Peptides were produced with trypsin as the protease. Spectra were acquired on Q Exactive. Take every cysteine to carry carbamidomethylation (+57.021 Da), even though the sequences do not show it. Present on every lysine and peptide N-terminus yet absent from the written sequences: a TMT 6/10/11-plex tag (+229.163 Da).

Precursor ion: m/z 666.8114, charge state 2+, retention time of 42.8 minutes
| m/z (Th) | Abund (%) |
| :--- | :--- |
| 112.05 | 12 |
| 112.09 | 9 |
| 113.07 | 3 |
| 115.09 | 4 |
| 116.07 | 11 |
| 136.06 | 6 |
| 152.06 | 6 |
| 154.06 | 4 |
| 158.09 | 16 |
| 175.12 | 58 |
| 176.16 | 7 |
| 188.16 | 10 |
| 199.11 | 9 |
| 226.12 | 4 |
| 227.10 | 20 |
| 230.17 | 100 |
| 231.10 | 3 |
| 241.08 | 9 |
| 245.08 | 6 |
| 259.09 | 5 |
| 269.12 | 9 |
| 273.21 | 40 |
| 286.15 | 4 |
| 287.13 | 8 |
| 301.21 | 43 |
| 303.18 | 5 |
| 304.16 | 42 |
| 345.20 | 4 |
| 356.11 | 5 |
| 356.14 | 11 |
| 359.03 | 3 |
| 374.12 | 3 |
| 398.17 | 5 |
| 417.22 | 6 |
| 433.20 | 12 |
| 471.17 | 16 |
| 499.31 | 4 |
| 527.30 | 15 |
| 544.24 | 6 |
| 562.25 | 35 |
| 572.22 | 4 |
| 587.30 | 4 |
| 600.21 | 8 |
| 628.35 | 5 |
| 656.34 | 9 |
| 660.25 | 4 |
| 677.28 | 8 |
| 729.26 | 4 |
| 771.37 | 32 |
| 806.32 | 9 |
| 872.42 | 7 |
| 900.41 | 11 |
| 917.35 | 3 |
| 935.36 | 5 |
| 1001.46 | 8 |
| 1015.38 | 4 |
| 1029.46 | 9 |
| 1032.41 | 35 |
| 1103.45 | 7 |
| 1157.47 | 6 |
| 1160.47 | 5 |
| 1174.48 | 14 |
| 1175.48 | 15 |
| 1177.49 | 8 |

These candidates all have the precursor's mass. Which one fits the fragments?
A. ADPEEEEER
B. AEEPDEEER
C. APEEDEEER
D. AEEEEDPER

C = APEEDEEER.

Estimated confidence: 0.99
Peak annotations: 112.09 = immonium R-NH3, 158.09 = y(1)-NH3+, 175.12 = y(1)+, 199.11 = int PE-CO, 227.10 = int PE, 230.17 = intact tag, 231.10 = int EE-CO, 241.08 = int EE-H2O, 245.08 = int ED, 259.09 = int EE, 273.21 = a(1)+, 286.15 = y(2)-H2O+, 287.13 = y(2)-NH3+, 301.21 = b(1)+, 304.16 = y(2)+, 356.11 = int EED-H2O, 356.14 = int PEE, 374.12 = int EED, 433.20 = y(3)+, 471.17 = int PEED, 499.31 = a(3)+, 527.30 = b(3)+, 544.24 = y(4)-H2O+, 562.25 = y(4)+, 600.21 = int PEEDE, 628.35 = a(4)+, 656.34 = b(4)+, 660.25 = y(5)-NH3+, 677.28 = y(5)+, 729.26 = int PEEDEE, 771.37 = b(5)+, 806.32 = y(6)+, 872.42 = a(6)+, 900.41 = b(6)+, 917.35 = y(7)-H2O+, 935.36 = y(7)+, 1001.46 = a(7)+, 1015.38 = y(8)-NH3+, 1029.46 = b(7)+, 1032.41 = y(8)+